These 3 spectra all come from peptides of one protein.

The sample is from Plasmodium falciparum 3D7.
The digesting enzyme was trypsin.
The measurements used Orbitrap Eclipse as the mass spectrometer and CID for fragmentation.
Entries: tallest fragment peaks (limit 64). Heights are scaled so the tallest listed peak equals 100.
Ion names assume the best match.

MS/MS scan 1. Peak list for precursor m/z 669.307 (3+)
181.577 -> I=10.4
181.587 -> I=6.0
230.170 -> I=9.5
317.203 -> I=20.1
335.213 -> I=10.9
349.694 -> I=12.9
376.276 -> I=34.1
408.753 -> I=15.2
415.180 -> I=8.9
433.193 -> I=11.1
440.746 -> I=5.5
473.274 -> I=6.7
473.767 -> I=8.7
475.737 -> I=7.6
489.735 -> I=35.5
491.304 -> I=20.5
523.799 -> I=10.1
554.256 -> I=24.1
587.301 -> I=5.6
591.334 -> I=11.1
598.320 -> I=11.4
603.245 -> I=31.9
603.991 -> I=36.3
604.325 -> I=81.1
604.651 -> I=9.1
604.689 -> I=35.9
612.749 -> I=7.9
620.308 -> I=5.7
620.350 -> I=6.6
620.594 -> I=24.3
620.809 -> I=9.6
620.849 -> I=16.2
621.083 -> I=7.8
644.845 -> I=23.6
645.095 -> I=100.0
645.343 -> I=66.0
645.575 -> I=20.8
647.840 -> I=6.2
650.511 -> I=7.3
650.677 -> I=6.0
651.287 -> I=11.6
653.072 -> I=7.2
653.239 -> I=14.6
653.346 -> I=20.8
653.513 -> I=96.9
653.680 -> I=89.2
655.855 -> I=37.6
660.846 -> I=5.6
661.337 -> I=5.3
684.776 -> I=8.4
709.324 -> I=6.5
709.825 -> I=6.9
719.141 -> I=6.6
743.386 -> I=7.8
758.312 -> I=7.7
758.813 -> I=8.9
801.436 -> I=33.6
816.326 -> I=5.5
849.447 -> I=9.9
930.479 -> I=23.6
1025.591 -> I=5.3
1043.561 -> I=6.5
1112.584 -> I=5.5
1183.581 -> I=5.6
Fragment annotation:
m/z 230.170: whole tag
m/z 349.694: b4-H3PO4²⁺
m/z 376.276: y1
m/z 433.193: b5-H3PO4²⁺
m/z 489.735: b6-H3PO4²⁺
m/z 491.304: y2
m/z 554.256: b7-H3PO4²⁺
m/z 603.245: b7²⁺
m/z 684.776: b8²⁺
m/z 709.324: b9-H3PO4²⁺
m/z 709.825: b9-H3PO4²⁺ 13C
m/z 758.312: b9²⁺
m/z 758.813: b9²⁺ 13C
m/z 801.436: y4
m/z 930.479: y5
m/z 1043.561: y6
m/z 1112.584: y7-H3PO4
Leading candidate: (tmt)-RES(ph)NS(ph)IEYFDK(tmt) (very strong)

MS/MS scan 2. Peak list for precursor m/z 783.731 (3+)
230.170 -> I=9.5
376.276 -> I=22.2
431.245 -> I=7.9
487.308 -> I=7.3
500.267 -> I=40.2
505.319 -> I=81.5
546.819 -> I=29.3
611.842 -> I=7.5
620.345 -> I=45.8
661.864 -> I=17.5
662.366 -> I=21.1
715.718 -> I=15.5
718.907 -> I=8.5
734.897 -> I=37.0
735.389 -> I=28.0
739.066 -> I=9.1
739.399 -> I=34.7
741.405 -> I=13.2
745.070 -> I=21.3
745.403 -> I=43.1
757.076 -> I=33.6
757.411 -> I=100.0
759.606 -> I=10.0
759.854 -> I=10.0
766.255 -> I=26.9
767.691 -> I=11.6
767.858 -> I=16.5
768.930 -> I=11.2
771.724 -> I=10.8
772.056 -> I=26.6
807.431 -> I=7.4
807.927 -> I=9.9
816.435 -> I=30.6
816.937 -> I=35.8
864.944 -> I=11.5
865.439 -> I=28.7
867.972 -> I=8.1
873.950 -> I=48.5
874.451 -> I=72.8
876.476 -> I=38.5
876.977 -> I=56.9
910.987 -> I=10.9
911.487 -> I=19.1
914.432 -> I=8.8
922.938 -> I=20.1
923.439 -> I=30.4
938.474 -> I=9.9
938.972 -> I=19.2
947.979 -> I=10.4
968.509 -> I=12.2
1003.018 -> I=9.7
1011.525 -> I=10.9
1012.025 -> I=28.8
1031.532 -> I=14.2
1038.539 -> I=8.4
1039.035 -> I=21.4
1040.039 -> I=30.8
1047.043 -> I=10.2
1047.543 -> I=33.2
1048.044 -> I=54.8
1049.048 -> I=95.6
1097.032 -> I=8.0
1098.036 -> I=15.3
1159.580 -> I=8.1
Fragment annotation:
m/z 230.170: whole tag
m/z 376.276: y1
m/z 431.245: b2
m/z 487.308: y2-H2O
m/z 500.267: b3-H3PO4
m/z 505.319: y2
m/z 546.819: y5²⁺
m/z 620.345: y3
m/z 661.864: y7²⁺
m/z 662.366: y7²⁺ 13C
m/z 768.930: y9²⁺
m/z 816.435: b11-H3PO4²⁺
m/z 816.937: b11-H3PO4²⁺ 13C
m/z 873.950: b12-H3PO4²⁺
m/z 874.451: b12-H3PO4²⁺ 13C
m/z 876.476: y11²⁺
m/z 876.977: y11²⁺ 13C
m/z 910.987: y12-H3PO4²⁺
m/z 911.487: y12-H3PO4²⁺ 13C
m/z 914.432: b12-NH3²⁺
m/z 922.938: b12²⁺
m/z 923.439: b12²⁺ 13C
m/z 938.474: b13-H3PO4²⁺
m/z 938.972: b13-H3PO4²⁺ 13C
m/z 1159.580: b9-H3PO4
Leading candidate: (tmt)-SNS(ph)SQTITEK(tmt)DDEK(tmt) (strong); or (tmt)-SNSS(ph)QTITEK(tmt)DDEK(tmt) (very weak)
The site of the modification is ambiguous.

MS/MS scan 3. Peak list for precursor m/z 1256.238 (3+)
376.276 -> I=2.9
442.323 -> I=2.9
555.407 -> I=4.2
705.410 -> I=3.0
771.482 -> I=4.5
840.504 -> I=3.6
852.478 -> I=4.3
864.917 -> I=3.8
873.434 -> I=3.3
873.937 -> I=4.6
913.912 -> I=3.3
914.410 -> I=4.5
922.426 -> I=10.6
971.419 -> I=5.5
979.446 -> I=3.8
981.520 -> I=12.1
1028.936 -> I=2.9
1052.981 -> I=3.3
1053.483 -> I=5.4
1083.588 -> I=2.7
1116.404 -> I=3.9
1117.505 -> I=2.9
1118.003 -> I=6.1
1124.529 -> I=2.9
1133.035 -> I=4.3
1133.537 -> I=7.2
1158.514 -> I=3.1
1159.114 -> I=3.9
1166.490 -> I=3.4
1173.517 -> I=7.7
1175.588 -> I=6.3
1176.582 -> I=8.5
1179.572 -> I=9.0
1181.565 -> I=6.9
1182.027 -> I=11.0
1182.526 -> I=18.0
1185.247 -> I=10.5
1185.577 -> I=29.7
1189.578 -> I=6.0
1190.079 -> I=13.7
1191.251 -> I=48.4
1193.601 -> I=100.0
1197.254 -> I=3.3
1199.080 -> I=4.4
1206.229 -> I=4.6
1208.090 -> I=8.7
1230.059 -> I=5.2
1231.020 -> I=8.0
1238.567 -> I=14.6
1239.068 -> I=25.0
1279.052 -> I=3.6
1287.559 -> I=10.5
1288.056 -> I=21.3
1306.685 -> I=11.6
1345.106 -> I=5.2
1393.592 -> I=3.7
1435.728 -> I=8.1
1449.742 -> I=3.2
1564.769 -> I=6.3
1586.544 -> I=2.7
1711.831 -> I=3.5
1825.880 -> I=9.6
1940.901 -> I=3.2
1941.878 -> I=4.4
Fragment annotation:
m/z 376.276: y1
m/z 442.323: b2
m/z 555.407: b3
m/z 705.410: y4
m/z 771.482: b5
m/z 840.504: b6-H3PO4
m/z 852.478: y5
m/z 864.917: b13-H3PO4²⁺
m/z 922.426: b14-H3PO4²⁺
m/z 971.419: b14²⁺
m/z 979.446: b15-H3PO4²⁺
m/z 981.520: y6
m/z 1052.981: b16-H3PO4²⁺
m/z 1053.483: b16-H3PO4²⁺ 13C
m/z 1083.588: b8-H3PO4
m/z 1117.505: b17-H3PO4²⁺
m/z 1118.003: b17-H3PO4²⁺ 13C
m/z 1133.035: y17-NH3²⁺
m/z 1133.537: y17-NH3²⁺ 13C
m/z 1166.490: b17²⁺
m/z 1175.588: y8-H2O
m/z 1176.582: y8-NH3
m/z 1181.565: b8
m/z 1182.027: b18-H3PO4²⁺
m/z 1182.526: b18-H3PO4²⁺ 13C
m/z 1193.601: y8
m/z 1231.020: b18²⁺
m/z 1238.567: b19-H3PO4²⁺
m/z 1239.068: b19-H3PO4²⁺ 13C
m/z 1279.052: b19-NH3²⁺
m/z 1287.559: b19²⁺
m/z 1288.056: b19²⁺ 13C
m/z 1306.685: y9
m/z 1393.592: b21²⁺
m/z 1435.728: y10
m/z 1564.769: y11
m/z 1711.831: y12
m/z 1825.880: y13
m/z 1940.901: y14
Leading candidate: (tmt)-VILSES(ph)NEHS(ph)NNLDNFEEIPDEFNNTK(tmt) (strong)

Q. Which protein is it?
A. Vacuolar protein sorting-associated protein 9, putative (PF3D7_0815800, Q8IAZ5).